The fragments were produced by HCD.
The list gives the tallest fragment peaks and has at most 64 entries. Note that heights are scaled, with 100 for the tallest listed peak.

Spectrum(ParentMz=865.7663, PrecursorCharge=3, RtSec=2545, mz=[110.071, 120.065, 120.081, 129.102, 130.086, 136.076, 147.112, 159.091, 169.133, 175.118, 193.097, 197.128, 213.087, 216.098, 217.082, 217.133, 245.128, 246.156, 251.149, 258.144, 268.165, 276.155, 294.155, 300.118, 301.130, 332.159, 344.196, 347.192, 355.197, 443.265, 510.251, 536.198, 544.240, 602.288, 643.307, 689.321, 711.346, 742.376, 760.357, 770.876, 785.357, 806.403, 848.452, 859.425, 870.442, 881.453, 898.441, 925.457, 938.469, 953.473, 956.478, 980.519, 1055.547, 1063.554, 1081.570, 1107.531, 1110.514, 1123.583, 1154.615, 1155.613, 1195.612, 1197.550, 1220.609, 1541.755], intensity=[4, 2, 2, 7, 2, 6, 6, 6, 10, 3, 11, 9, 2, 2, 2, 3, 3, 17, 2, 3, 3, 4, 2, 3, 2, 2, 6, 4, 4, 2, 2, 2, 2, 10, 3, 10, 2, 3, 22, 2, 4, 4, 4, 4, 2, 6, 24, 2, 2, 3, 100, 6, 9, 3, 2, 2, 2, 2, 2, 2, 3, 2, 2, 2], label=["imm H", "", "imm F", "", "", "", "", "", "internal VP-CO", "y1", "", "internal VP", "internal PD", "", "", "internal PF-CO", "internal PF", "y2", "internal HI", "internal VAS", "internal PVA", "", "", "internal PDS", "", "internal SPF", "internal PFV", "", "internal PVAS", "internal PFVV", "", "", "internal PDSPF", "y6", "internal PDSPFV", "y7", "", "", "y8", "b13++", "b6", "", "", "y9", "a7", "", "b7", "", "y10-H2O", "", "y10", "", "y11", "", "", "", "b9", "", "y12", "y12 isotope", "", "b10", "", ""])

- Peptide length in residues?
  It contains 24 residues.

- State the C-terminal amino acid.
  R = arginine.

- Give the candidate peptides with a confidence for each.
  KFNEEHIPDSPFVVPVASPSGDAR, 0.99

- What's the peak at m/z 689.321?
  m/z 689.321: y7, the last 7 residues (SPSGDAR), charge 1+.

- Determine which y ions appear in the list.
  y1, y2, y6, y7, y8, y9, y10, y11 and y12.

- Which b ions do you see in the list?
  b6, b7, b9, b10 and b13.